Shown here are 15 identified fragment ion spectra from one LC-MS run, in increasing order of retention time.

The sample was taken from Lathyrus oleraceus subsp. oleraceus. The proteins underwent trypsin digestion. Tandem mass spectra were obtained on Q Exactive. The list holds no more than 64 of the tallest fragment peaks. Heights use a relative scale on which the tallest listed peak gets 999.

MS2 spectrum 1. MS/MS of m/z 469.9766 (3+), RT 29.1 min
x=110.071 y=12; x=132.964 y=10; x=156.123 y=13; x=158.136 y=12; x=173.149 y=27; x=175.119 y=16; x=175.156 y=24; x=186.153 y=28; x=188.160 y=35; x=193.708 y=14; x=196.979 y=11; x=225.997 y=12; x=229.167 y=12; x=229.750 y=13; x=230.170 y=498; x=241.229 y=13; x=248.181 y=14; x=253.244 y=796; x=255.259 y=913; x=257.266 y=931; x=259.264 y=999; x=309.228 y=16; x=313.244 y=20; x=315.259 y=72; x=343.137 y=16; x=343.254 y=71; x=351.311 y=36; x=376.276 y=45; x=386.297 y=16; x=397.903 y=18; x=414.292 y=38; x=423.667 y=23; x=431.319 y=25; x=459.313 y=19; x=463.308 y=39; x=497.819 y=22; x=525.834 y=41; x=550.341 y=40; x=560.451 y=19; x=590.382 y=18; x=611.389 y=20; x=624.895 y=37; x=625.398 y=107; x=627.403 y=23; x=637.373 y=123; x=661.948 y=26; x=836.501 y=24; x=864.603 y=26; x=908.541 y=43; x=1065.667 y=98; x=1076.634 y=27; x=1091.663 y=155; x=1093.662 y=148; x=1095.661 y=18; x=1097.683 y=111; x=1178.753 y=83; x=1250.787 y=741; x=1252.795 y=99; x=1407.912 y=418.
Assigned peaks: 230.170 (tag ion), 315.259 (a1), 343.254 (b1), 376.276 (y1), 386.297 (a2), 414.292 (b2), 463.308 (y2), 497.819 (y5^2+), 550.341 (y3), 637.373 (y4), 1065.667 (y6), 1407.912 (parent)
Possible identities:
* (tmt)-LAK(tmt)SSSK(tmt): 0.90
Explained intensity: 20%

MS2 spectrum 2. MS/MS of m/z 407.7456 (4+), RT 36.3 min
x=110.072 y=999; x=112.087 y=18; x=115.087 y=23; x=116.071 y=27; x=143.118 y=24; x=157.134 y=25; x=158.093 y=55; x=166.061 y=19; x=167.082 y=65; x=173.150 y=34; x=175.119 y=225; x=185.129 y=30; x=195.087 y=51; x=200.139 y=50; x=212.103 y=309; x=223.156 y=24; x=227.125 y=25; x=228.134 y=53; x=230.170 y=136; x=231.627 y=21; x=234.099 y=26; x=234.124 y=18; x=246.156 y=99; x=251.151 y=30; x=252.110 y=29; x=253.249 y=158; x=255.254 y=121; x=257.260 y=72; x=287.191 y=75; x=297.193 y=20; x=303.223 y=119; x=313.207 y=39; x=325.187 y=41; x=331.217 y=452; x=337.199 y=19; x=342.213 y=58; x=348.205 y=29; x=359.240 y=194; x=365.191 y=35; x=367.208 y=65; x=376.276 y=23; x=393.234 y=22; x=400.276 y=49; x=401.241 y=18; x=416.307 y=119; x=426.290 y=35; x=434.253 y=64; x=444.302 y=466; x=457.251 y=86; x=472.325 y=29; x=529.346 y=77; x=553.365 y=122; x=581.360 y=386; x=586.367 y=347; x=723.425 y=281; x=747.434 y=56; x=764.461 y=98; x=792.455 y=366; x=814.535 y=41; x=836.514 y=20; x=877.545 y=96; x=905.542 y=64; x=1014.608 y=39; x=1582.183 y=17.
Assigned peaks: 110.072 (imm(H)), 112.087 (imm(R-17)), 157.134 (int. LA-28), 158.093 (y1-17), 175.119 (y1), 185.129 (int. LA), 195.087 (int. HG), 200.139 (int. NI-28), 212.103 (int. PN), 223.156 (int. LH-28), 228.134 (int. NI), 230.170 (tag ion), 246.156 (y2), 251.151 (int. LH), 252.110 (int. HGG), 303.223 (a1), 325.187 (int. PNI), 331.217 (b1), 342.213 (y3-17), 348.205 (b7^3+), 359.240 (y3), 365.191 (int. NIH), 367.208 (b8^3+), 416.307 (a2), 426.290 (b2-18), 444.302 (b2), 472.325 (y4), 529.346 (y5), 553.365 (a3), 581.360 (b3), 586.367 (y6), 723.425 (y7), 764.461 (a5), 792.455 (b5), 836.514 (y8), 877.545 (a6), 905.542 (b6)
Possible identities:
* (tmt)-TLHPNIHGGILAR: 0.99
Explained intensity: 82%

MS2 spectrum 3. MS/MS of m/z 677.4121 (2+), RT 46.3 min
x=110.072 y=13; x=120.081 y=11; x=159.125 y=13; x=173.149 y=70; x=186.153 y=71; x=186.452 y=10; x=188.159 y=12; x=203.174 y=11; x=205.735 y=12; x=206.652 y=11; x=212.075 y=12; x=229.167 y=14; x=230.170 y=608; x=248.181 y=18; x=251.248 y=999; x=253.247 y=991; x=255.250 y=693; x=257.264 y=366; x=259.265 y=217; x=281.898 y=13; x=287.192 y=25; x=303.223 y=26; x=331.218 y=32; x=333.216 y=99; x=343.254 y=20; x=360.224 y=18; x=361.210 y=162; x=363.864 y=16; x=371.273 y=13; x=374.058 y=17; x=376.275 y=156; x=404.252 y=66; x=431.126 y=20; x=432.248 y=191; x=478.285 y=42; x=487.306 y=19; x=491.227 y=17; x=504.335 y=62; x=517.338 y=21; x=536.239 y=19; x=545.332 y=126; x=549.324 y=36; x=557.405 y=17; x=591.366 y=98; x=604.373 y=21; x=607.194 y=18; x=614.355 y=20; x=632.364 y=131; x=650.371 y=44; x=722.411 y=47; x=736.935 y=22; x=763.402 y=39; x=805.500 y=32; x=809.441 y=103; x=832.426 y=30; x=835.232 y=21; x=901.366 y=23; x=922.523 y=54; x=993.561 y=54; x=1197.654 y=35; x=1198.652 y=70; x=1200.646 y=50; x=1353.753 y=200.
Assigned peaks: 120.081 (imm(F)), 230.170 (tag ion), 303.223 (a1), 331.218 (b1), 376.275 (y1), 478.285 (b2), 487.306 (y2-17), 504.335 (y2), 549.324 (b3), 591.366 (y3), 632.364 (b4-18), 650.371 (b4), 805.500 (y5)
Possible identities:
* (tmt)-TFATLSQK(tmt): 0.90
Explained intensity: 20% | Organism: Pisum sativum
Likely co-fragmented peptide: (tmt)-MALSMSQK(tmt) (2+), giving 432.248 (b2), 545.332 (b3), 722.411 (y4), 763.402 (b5), 809.441 (y5), 922.523 (y6), 993.561 (y7)

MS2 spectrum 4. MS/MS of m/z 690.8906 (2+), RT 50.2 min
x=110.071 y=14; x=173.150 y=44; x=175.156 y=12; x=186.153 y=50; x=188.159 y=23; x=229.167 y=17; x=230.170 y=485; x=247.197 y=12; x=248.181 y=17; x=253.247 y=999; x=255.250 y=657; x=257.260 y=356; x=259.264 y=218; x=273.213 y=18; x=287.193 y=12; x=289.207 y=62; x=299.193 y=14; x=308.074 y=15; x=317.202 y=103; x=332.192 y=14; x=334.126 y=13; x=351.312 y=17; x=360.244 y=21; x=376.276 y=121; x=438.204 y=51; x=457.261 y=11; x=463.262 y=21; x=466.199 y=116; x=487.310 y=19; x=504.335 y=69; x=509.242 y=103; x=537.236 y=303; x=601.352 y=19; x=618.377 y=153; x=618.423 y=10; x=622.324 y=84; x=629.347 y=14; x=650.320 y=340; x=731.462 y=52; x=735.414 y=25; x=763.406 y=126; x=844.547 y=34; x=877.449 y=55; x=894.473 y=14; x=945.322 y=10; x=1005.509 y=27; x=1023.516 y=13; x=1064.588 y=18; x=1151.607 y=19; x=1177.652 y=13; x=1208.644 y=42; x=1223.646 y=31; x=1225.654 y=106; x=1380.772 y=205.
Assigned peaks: 230.170 (tag ion), 289.207 (a1), 317.202 (b1), 334.126 (int. C[+45.9877]AL), 376.276 (y1), 438.204 (a2), 466.199 (b2), 487.310 (y2-17), 504.335 (y2), 509.242 (a3), 537.236 (b3), 601.352 (y3-17), 618.377 (y3), 622.324 (a4), 650.320 (b4), 731.462 (y4), 735.414 (a5), 763.406 (b5), 844.547 (y5), 877.449 (b6), 1005.509 (b7), 1064.588 (y7), 1380.772 (parent)
Possible identities:
* [+229.1629]-SC[+45.9877]ALINQK[+229.1629]: 0.90

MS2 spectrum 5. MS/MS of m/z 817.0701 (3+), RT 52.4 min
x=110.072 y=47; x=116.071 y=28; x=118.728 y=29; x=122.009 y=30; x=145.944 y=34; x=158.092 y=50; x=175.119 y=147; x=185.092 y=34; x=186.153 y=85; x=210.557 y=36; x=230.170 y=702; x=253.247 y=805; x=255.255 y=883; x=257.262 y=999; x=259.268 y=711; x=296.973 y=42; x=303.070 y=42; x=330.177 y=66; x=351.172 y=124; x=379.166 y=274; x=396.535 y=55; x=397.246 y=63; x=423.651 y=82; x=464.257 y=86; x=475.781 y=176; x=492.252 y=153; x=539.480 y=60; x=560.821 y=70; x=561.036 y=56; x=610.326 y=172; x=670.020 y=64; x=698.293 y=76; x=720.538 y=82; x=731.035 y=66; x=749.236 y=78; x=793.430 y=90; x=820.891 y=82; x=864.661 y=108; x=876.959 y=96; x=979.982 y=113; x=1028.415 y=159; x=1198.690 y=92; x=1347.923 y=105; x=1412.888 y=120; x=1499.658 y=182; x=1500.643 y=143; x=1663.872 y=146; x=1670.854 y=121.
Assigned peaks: 158.092 (y1-17), 175.119 (y1), 230.170 (tag ion), 351.172 (a1), 379.166 (b1), 464.257 (a2), 475.781 (b4^2+), 492.252 (b2), 698.293 (y6), 1028.415 (y10), 1499.658 (y15)
Possible identities:
* [+229.1629]-C[+45.9877]ITK[+229.1629]PSSSLSGGESSC[+45.9877]ISR: 0.90
Organism: Pisum sativum

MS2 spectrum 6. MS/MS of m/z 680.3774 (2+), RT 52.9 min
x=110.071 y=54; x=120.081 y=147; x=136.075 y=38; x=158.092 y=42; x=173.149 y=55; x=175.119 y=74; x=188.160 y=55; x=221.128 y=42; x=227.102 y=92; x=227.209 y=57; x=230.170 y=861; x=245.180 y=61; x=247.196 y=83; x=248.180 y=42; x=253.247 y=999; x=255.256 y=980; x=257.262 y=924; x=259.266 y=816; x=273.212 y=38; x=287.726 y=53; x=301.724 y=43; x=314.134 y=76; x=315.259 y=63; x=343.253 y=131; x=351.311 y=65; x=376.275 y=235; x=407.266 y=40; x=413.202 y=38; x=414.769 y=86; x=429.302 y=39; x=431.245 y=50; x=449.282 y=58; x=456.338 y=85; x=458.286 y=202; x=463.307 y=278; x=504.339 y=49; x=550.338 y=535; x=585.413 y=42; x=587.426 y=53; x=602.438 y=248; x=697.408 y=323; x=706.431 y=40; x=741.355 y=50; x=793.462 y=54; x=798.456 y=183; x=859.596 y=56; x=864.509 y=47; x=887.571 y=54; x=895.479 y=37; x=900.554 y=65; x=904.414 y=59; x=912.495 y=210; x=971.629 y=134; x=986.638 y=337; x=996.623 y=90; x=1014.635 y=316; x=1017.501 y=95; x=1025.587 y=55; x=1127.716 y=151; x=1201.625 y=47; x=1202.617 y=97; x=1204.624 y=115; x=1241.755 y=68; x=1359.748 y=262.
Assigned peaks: 120.081 (imm(F)), 136.075 (imm(Y)), 158.092 (y1-17), 175.119 (y1), 230.170 (tag ion), 315.259 (a1), 343.253 (b1), 456.338 (b2), 706.431 (b4), 741.355 (y7), 793.462 (b5), 864.509 (b6), 904.414 (y8), 1017.501 (y9), 1359.748 (parent)
Possible identities:
* (tmt)-LIYSSAFSSR: 0.90
Explained intensity: 19% | Organism: Pisum sativum

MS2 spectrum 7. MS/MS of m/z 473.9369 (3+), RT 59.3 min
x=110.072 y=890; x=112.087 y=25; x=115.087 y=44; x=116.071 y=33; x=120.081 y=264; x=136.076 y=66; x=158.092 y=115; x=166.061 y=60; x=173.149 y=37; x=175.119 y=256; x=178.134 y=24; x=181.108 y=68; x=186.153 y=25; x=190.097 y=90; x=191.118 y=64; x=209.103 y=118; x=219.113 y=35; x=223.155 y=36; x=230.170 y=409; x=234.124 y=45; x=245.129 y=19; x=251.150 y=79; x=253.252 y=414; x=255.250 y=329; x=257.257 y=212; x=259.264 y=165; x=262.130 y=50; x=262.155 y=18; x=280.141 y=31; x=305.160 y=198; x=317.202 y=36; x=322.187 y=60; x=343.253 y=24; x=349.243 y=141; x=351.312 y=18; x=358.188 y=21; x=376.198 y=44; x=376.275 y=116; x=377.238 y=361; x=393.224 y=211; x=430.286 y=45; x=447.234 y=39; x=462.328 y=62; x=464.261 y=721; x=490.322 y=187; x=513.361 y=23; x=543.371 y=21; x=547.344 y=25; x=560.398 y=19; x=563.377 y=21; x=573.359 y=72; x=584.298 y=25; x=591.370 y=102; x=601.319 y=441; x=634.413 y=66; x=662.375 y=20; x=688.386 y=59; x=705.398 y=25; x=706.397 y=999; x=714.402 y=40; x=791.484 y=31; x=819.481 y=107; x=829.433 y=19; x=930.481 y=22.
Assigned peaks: 110.072 (imm(H)), 112.087 (imm(R-17)), 120.081 (imm(F)), 158.092 (y1-17), 175.119 (y1), 181.108 (int. HA-28), 191.118 (int. AF-28), 209.103 (int. HA), 219.113 (int. AF), 223.155 (int. LH-28), 230.170 (tag ion), 251.150 (int. LH), 280.141 (int. HAA), 305.160 (y2-17), 322.187 (y2), 349.243 (a1), 376.198 (y3-17), 377.238 (b1), 393.224 (y3), 447.234 (y4-17), 462.328 (a2), 464.261 (y4), 490.322 (b2), 563.377 (a3), 573.359 (b3-18), 584.298 (y5-17), 591.370 (b3), 601.319 (y5), 688.386 (b4-18), 706.397 (b4), 714.402 (y6), 791.484 (a5), 819.481 (b5), 829.433 (y7), 930.481 (y8)
Possible identities:
* (tmt)-FLTDLHAAFR: 0.99
Explained intensity: 75% | Organism: Pisum sativum

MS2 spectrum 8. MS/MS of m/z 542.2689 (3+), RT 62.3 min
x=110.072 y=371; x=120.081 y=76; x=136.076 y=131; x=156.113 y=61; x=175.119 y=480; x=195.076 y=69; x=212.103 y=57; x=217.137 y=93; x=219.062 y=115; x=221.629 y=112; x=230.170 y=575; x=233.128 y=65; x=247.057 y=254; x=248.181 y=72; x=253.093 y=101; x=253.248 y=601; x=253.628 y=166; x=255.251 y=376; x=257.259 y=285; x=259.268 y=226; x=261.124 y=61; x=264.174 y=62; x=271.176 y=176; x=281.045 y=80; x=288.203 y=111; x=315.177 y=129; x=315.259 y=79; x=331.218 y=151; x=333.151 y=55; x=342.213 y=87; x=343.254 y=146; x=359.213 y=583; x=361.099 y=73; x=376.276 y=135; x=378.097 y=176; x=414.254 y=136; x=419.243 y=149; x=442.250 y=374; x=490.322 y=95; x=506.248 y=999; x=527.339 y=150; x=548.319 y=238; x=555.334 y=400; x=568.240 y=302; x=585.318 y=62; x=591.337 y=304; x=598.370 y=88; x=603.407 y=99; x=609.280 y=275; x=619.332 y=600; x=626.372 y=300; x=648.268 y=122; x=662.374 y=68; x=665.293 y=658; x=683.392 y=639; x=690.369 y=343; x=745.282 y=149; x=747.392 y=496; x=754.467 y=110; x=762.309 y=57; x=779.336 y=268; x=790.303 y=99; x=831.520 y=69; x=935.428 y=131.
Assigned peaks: 175.119 (y1), 212.103 (int. NP), 219.062 (int. PC[+45.9877]-28), 230.170 (tag ion), 247.057 (int. PC[+45.9877]), 271.176 (y2-17), 281.045 (int. C[+45.9877]M), 288.203 (y2), 331.218 (a1), 333.151 (y5^2+), 359.213 (b1), 361.099 (int. NPC[+45.9877]), 378.097 (int. PC[+45.9877]M), 419.243 (y3), 442.250 (b2-64), 506.248 (b2), 555.334 (b3-64), 568.240 (y4), 591.337 (a3), 619.332 (b3), 626.372 (b4-64), 648.268 (y5-17), 662.374 (a4), 665.293 (y5), 683.392 (b5-64), 690.369 (b4), 747.392 (b5), 762.309 (y6-17), 779.336 (y6), 935.428 (y8)
Possible identities:
* [+229.1629]-EM[+15.9949]LAGVNPC[+45.9877]MIR: 0.90

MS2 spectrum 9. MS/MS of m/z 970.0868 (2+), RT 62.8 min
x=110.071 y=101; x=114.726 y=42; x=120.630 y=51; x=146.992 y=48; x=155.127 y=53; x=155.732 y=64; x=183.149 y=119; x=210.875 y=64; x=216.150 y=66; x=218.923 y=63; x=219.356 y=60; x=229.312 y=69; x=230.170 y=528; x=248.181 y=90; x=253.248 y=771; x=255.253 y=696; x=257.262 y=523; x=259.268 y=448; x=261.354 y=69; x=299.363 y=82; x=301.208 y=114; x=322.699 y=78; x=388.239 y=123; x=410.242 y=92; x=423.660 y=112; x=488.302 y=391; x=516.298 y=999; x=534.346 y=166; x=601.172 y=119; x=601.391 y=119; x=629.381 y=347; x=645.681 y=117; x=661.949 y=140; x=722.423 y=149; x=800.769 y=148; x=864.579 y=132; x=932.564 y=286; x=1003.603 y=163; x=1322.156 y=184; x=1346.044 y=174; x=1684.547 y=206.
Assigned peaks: 230.170 (tag ion), 301.208 (b1), 388.239 (b2), 488.302 (a3), 516.298 (b3), 534.346 (y3), 601.391 (a4), 629.381 (b4), 722.423 (y5), 932.564 (y7), 1003.603 (y8)
Possible identities:
* (tmt)-ASQIPLPAPISTGTK(tmt): 0.99
Explained intensity: 40% | Organism: Pisum sativum

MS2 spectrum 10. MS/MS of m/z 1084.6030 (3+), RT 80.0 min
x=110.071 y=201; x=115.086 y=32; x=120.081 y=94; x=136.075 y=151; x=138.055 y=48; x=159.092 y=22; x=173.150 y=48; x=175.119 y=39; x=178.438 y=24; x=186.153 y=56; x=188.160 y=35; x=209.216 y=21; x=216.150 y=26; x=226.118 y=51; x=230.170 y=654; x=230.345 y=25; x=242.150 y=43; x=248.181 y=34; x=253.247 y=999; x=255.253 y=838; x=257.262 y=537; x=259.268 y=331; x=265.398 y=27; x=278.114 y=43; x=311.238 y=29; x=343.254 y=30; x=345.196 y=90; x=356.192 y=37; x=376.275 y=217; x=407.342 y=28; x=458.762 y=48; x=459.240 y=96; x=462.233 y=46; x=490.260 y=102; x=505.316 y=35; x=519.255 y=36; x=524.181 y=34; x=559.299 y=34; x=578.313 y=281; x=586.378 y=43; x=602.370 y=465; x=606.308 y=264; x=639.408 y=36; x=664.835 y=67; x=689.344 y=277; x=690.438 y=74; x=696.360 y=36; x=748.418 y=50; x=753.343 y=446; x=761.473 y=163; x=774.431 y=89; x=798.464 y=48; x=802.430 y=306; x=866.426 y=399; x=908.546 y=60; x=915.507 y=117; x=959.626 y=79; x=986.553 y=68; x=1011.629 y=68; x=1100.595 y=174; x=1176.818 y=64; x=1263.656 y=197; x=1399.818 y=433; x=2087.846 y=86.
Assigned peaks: 120.081 (imm(F)), 136.075 (imm(Y)), 230.170 (tag ion), 242.150 (int. IGA), 345.196 (b1), 356.192 (int. ALGN), 376.275 (y1), 459.240 (b3), 462.233 (int. LANY), 505.316 (y2), 578.313 (a4), 602.370 (y3), 606.308 (b4), 689.344 (b5-64), 753.343 (b5), 798.464 (int. PQNTK(tmt)), 802.430 (b6-64), 866.426 (b6), 915.507 (b7-64), 959.626 (y4), 986.553 (b8-64), 1100.595 (b9-64), 1263.656 (b10-64), 1399.818 (y8)
Possible identities:
* (tmt)-DGGFM(ox)ILANYIGALGNPQNTK(tmt)PEK(tmt): 0.90
Explained intensity: 52% | Organism: Pisum sativum

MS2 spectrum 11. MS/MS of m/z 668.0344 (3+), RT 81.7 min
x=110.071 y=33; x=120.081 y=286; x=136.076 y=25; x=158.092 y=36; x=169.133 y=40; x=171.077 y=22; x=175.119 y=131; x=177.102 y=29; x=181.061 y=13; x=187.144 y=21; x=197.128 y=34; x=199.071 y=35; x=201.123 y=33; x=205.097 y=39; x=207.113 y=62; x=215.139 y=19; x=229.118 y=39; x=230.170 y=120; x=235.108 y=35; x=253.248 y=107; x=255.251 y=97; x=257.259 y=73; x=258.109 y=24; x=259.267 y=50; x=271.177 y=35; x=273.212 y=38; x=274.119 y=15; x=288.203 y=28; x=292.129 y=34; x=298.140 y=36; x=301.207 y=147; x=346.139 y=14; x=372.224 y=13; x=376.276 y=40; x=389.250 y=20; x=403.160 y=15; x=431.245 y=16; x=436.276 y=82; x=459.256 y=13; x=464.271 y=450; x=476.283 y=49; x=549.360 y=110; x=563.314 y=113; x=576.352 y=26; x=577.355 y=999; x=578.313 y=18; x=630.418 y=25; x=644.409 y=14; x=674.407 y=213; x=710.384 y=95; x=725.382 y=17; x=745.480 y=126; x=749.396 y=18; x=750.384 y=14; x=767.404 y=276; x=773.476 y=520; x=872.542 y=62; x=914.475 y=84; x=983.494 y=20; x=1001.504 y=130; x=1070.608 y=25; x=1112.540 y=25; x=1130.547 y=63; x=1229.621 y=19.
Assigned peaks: 120.081 (imm(F)), 136.076 (imm(Y)), 158.092 (y1-17), 169.133 (int. PV-28), 175.119 (y1), 177.102 (int. FG-28), 187.144 (int. TL-28), 197.128 (int. PV), 201.123 (int. VE-28), 205.097 (int. FG), 207.113 (int. SF-28), 215.139 (int. TL), 229.118 (int. VE), 230.170 (tag ion), 235.108 (int. SF), 271.177 (y2-17), 273.212 (a1), 274.119 (int. SFG-18), 288.203 (y2), 292.129 (int. SFG), 301.207 (b1), 372.224 (y3-17), 389.250 (y3), 436.276 (a2), 459.256 (y4-17), 464.271 (b2), 476.283 (y4), 549.360 (a3), 563.314 (y5), 577.355 (b3), 674.407 (b4), 710.384 (y6), 745.480 (a5), 749.396 (y7-18), 750.384 (y7-17), 767.404 (y7), 773.476 (b5), 872.542 (b6), 914.475 (y8), 983.494 (y9-18), 1001.504 (y9), 1070.608 (b8-18), 1112.540 (y10-18), 1130.547 (y10), 1229.621 (y11)
Possible identities:
* (tmt)-AYLPVVESFGFSSTLR: 0.99
Explained intensity: 88% | Organism: Pisum sativum

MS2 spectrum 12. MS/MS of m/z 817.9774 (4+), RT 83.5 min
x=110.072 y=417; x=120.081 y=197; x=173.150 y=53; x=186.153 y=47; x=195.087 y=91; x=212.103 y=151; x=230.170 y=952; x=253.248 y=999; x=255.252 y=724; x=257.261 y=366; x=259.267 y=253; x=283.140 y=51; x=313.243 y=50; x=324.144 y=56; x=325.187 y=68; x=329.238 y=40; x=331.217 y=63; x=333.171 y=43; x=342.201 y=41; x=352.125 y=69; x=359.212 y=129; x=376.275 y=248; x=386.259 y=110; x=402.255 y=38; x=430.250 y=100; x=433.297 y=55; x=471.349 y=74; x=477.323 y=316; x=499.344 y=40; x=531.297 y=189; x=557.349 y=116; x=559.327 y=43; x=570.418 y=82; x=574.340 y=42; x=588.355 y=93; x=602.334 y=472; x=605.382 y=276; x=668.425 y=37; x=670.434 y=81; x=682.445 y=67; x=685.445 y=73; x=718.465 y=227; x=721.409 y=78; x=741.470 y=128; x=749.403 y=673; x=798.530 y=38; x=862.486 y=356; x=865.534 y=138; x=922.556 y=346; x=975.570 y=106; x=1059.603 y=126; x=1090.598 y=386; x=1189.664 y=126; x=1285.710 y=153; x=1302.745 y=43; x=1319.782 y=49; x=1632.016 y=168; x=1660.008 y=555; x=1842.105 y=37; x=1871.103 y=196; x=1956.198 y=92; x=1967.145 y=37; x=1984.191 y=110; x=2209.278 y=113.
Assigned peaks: 110.072 (imm(H)), 120.081 (imm(F)), 195.087 (int. HG), 212.103 (int. PN), 230.170 (tag ion), 325.187 (int. PNL), 331.217 (a1), 342.201 (int. LLD), 359.212 (b1), 376.275 (y1), 402.255 (a2), 430.250 (b2), 471.349 (int. LK(tmt)), 477.323 (y2), 531.297 (b3), 570.418 (int. VLK(tmt)), 574.340 (a4), 588.355 (y3-17), 602.334 (b4), 605.382 (y3), 682.445 (int. LK(tmt)PN), 685.445 (int. DVLK(tmt)), 718.465 (y4), 721.409 (a5), 749.403 (b5), 862.486 (b6), 865.534 (y5), 922.556 (y6), 975.570 (b7), 1090.598 (b8), 1189.664 (b9), 1285.710 (y9), 1302.745 (b10), 1632.016 (a11), 1660.008 (b11), 1871.103 (b13), 1956.198 (a14), 1967.145 (y13), 1984.191 (b14)
Possible identities:
* (tmt)-EATAFLLDVLK(tmt)PNLPEHGFLQTK(tmt): 0.99
Explained intensity: 68%

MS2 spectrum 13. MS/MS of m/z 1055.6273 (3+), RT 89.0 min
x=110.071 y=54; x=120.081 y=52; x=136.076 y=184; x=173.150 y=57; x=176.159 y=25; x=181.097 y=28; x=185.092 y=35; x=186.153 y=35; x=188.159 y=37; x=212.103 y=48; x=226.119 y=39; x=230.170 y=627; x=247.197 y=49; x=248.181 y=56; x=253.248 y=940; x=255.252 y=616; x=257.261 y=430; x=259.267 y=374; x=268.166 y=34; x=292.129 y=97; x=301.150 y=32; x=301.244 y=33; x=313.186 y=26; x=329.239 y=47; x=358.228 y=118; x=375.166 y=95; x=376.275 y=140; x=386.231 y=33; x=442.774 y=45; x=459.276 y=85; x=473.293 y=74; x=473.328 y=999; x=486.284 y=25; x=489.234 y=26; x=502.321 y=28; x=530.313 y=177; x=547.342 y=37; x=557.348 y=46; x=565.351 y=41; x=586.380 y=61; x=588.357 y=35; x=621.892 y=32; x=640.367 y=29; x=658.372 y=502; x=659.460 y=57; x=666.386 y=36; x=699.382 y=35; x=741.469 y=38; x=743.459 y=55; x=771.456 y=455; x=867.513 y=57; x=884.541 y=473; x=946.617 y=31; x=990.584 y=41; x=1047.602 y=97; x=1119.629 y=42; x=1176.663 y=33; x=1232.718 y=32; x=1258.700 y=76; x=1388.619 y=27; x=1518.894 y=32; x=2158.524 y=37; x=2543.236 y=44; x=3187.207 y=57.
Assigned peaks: 120.081 (imm(F)), 136.076 (imm(Y)), 230.170 (tag ion), 292.129 (int. YQ), 301.150 (int. TAQ), 313.186 (int. AQL), 358.228 (b1), 376.275 (y1), 459.276 (b2), 473.293 (int. K(tmt)D), 473.328 (y2), 502.321 (a3), 530.313 (b3), 586.380 (int. LK(tmt)D), 588.357 (y3), 640.367 (b4-18), 658.372 (b4), 743.459 (a5), 771.456 (b5), 867.513 (b6-17), 884.541 (b6), 1047.602 (b7), 1258.700 (b9-18)
Possible identities:
* (tmt)-QTAQLIYQTALLESGFLLK(tmt)DPK(tmt): 0.90
Explained intensity: 54% | Organism: Pisum sativum

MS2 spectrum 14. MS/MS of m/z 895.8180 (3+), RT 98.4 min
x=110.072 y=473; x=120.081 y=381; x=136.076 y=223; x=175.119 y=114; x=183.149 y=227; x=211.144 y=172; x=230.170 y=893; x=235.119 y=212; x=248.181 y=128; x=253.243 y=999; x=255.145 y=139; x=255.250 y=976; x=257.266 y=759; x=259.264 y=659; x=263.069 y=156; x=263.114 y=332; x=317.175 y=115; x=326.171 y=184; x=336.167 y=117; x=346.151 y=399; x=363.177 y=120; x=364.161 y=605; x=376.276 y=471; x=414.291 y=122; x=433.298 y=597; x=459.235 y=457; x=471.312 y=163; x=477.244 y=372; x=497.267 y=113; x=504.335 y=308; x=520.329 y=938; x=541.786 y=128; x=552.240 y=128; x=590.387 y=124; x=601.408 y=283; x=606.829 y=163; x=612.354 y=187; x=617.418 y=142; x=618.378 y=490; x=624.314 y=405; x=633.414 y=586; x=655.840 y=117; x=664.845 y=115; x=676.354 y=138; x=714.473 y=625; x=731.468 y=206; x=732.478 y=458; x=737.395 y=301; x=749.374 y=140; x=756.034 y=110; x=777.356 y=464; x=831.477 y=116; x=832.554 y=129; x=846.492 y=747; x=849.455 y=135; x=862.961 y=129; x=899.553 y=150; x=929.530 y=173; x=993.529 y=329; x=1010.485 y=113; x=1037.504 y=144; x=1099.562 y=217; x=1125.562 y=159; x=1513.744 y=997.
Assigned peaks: 120.081 (imm(F)), 136.076 (imm(Y)), 230.170 (tag ion), 376.276 (y1), 414.291 (b2), 471.312 (b3), 504.335 (y2), 590.387 (a4), 617.418 (y3), 618.378 (b4), 714.473 (y4), 731.468 (b5), 846.492 (b6), 899.553 (y6), 929.530 (b7-64), 993.529 (b7), 1099.562 (y17-17^2+)
Possible identities:
* (tmt)-AIGFIDM(ox)MIDYSIANAPLQK(tmt): 0.99
Explained intensity: 28%

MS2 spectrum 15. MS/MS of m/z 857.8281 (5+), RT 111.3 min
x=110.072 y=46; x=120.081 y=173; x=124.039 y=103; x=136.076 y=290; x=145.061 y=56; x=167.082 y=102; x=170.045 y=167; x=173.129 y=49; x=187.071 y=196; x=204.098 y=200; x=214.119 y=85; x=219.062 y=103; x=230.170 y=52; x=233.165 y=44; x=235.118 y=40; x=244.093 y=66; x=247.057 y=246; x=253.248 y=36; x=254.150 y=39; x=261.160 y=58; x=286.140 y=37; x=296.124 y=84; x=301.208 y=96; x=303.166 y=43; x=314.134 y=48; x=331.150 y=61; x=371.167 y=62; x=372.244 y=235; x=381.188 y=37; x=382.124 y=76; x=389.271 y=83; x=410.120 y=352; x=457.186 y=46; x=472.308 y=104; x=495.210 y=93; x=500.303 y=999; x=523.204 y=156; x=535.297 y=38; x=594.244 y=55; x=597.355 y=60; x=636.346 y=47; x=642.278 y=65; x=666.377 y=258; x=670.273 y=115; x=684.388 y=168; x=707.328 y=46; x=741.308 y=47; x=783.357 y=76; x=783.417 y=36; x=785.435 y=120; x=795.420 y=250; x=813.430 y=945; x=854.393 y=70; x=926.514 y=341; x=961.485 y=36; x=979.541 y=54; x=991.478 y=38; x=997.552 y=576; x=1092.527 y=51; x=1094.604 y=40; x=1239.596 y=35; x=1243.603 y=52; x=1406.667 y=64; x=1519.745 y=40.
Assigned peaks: 110.072 (imm(H)), 120.081 (imm(F)), 136.076 (imm(Y)), 187.071 (y2-17), 204.098 (y2), 214.119 (int. VN), 219.062 (int. PC[+45.9877]-28), 230.170 (tag ion), 233.165 (int. LF-28), 235.118 (int. HP), 244.093 (int. QD), 247.057 (int. PC[+45.9877]), 261.160 (int. LF), 286.140 (y3-17), 296.124 (int. PSE-18), 301.208 (b1), 303.166 (y3), 314.134 (int. PSE), 372.244 (b2), 410.120 (int. PC[+45.9877]Y), 457.186 (int. PNGGM), 472.308 (a3), 500.303 (b3), 523.204 (int. PC[+45.9877]YL), 597.355 (b4), 666.377 (b5-18), 670.273 (int. PC[+45.9877]YLF), 684.388 (b5), 783.357 (int. PC[+45.9877]YLFL), 785.435 (a6), 795.420 (b6-18), 813.430 (b6), 926.514 (b7), 979.541 (b8-18), 997.552 (b8), 1094.604 (b9), 1243.603 (b10), 1406.667 (b11), 1519.745 (b12)
Possible identities:
* [+229.1629]-AAQPSEIAPC[+45.9877]YLFLASLQDSSYFTGQVLHPNGGMIVNA: 0.90
Organism: Pisum sativum